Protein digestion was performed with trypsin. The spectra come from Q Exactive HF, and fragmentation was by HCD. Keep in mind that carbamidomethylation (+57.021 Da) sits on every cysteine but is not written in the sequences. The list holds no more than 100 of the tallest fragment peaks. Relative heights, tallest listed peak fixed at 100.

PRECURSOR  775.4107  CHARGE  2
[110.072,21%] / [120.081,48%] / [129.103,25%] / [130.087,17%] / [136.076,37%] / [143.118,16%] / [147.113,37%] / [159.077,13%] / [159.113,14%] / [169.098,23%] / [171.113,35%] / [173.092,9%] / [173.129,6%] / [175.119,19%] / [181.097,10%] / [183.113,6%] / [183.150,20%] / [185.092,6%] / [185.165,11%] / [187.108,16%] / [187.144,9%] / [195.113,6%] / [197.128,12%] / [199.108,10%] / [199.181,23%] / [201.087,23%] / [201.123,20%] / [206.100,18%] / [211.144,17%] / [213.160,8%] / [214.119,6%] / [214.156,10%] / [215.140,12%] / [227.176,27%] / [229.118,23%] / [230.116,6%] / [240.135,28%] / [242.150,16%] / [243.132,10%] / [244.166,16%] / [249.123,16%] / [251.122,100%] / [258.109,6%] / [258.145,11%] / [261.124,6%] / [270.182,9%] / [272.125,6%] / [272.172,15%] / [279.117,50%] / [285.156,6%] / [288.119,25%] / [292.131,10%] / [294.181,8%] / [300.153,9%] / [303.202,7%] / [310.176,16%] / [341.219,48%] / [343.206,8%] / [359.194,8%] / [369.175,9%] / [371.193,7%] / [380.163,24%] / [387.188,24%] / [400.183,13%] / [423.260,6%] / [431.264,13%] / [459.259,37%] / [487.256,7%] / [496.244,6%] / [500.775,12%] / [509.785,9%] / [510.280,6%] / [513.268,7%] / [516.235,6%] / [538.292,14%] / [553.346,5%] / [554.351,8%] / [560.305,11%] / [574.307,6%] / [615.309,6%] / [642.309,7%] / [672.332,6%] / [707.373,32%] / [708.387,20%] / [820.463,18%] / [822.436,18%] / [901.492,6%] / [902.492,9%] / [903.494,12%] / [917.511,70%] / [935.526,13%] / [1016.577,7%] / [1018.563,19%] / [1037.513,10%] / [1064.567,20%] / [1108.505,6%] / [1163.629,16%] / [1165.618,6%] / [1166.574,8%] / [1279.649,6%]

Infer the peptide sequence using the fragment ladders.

The precursor appears at m/z 775.4107 with charge 2+; its neutral mass is 1548.807 Da.

We read the y series from the C-terminus, starting from water plus a proton (19.018):
y1 147.113: +128.095 = K
y2 310.176: +163.063 = Y
y3 423.260: +113.084 = L/I
y4 538.292: +115.032 = D
y6 708.387: +170.095 = a gap that could be A + V, or G + L/I
y7 822.436: +114.049 = N
y8 935.526: +113.090 = L/I
y9 1064.567: +129.041 = E
y10 1163.629: +99.062 = V
Subtract the last y ion from the whole peptide (MH+): 386.19 = an unassigned stretch

b-ion ladder, read starting at the N-terminus, from a single proton (1.007):
b2 187.108: +186.101 = a gap that could be S + V
b3 258.145: +71.037 = A
b4 387.188: +129.043 = E

That gives <gap 186.101>AEVELN<gap 170.095>DLYK; these steps do not settle the rest. L is written for L/I.

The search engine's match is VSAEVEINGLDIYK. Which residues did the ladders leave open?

- VS: calculated 186.100, observed 186.101
- GL: calculated 170.106, observed 170.095
Total: 1548.804 Da calculated, 1548.807 Da from the precursor.

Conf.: 0.99
Labelled peaks: y1 at 147.11, y2 at 310.18, y3 at 423.26, y4 at 538.29, y6 at 708.39, y7 at 822.44, y8 at 935.53, y9 at 1064.57, y10 at 1163.63, b2 at 187.11, b3 at 258.15, b4 at 387.19, y1-H2O at 129.10, y1-NH3 at 130.09, y8-H2O at 917.51, y8-H2O^2+ at 459.26, b2-H2O at 169.10, b3-H2O at 240.14, b4-H2O at 369.18, a2 at 159.11, a4 at 359.19, internal ING at 285.16, internal SAE at 288.12, internal AEV at 300.15, internal NGLD at 400.18, imm Y at 136.08